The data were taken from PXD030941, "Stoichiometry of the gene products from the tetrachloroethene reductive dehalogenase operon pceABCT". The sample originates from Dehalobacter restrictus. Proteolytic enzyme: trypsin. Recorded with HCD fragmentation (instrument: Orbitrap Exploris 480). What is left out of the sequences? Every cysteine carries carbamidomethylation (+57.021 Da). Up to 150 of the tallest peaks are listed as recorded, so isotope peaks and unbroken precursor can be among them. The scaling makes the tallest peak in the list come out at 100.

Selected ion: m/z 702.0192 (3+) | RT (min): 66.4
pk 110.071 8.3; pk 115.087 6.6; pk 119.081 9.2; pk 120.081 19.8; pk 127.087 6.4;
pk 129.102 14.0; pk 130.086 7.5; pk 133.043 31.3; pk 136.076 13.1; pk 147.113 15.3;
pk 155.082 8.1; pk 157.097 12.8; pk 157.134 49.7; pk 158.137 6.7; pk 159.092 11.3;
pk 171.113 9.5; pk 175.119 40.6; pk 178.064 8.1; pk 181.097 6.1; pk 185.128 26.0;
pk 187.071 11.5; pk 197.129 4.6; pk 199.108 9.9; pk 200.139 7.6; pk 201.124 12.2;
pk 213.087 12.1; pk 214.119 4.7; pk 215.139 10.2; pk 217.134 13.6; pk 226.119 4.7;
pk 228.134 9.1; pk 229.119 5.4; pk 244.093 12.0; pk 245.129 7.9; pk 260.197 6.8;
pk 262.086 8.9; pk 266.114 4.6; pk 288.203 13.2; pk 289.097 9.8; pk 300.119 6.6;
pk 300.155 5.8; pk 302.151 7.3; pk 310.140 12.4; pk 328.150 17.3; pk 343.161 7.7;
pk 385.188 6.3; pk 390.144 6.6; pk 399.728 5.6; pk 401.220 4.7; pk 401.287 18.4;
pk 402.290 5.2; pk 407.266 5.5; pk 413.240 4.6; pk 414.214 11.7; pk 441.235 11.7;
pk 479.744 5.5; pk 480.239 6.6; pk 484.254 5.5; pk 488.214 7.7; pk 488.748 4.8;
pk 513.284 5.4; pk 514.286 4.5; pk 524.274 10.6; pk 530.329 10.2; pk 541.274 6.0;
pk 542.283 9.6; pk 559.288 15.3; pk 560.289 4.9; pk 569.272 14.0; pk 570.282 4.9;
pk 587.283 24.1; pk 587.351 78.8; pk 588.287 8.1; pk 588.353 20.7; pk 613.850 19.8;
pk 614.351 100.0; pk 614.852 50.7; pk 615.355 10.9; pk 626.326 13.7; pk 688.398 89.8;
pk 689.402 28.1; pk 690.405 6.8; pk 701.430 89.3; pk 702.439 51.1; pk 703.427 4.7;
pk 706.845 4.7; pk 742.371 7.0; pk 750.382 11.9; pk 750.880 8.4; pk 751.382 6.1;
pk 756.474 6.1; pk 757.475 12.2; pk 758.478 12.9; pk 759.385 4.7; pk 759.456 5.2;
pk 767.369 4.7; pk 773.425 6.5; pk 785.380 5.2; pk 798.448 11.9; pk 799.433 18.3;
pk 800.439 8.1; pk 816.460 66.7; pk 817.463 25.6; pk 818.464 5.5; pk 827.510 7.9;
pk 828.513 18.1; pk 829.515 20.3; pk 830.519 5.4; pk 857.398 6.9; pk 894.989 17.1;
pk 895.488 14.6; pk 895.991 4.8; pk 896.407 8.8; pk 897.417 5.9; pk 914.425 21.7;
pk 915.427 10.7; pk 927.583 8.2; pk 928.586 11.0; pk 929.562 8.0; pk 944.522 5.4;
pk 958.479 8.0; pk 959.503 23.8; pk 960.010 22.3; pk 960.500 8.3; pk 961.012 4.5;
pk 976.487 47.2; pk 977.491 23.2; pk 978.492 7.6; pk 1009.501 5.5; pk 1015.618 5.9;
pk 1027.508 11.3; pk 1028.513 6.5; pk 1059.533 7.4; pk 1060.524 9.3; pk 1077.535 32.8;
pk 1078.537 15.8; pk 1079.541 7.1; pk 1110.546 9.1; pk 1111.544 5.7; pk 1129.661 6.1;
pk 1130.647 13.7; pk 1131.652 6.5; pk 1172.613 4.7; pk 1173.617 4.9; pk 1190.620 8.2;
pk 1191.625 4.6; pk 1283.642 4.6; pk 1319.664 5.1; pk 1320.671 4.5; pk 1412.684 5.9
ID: VGEGPFPTELTCQTGELIR
Chance of being right: 99%
Chemical formula: C91H146N24O31S
Theoretical neutral mass: 2103.0307 Da
Precursor mass error: +2.4 ppm
Intensity explained: 54%
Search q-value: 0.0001
Observed mass: 2103.036 Da
Order not shown by the fragments: V1-G2, E3-G4, P5-F6, P7-T8
Peak identities:
175.119 → y1
288.203 → y2
401.287 → y3
530.329 → y4
587.351 → y5
688.398 → y6
816.460 → y7
976.487 → y8
488.748 → y8^2+
1077.535 → y9
1190.620 → y10
1319.664 → y11
759.385 → y13^2+
157.097 → b2
343.161 → b4
587.283 → b6
785.380 → b8
914.425 → b9
1027.508 → b10
798.448 → y7-18
799.433 → y7-17
399.728 → y7-18^2+
958.479 → y8-18
479.744 → y8-18^2+
480.239 → y8-17^2+
1059.533 → y9-18
1172.613 → y10-18
750.382 → y13-18^2+
569.272 → b6-18
767.369 → b8-18
896.407 → b9-18
1009.501 → b10-18
1110.546 → b11-18
129.102 → a2
559.288 → a6
127.087 → int(GP-28)
155.082 → int(GP)
171.113 → int(PT-28)
181.097 → int(PT-18)
187.071 → int(GE)
197.129 → int(LT-18)
199.108 → int(PT)
215.139 → int(LT)
217.134 → int(PF-28)
244.093 → int(GEG)
245.129 → int(PF)
262.086 → int(TC)
289.097 → int(CQ)
300.155 → int(GEL)
302.151 → int(GPF)
310.140 → int(PTE-18)
328.150 → int(PTE)
390.144 → int(TCQ)
413.240 → int(GELI)
441.235 → int(PTEL)
542.283 → int(PTELT)
120.081 → immonium F
133.043 → immonium C(cam)
402.290 → y3 13C
560.289 → a6 13C
588.287 → b6 13C
588.353 → y5 13C
689.402 → y6 13C
690.405 → y6 13C2
750.880 → y13-18^2+ 13C
751.382 → y13-18^2+ 13C2
800.439 → y7-17 13C
817.463 → y7 13C
818.464 → y7 13C2
897.417 → b9-18 13C
915.427 → b9 13C
977.491 → y8 13C
978.492 → y8 13C2
1028.513 → b10 13C
1078.537 → y9 13C
1079.541 → y9 13C2
1111.544 → b11-18 13C
1173.617 → y10-18 13C
1191.625 → y10 13C
1320.671 → y11 13C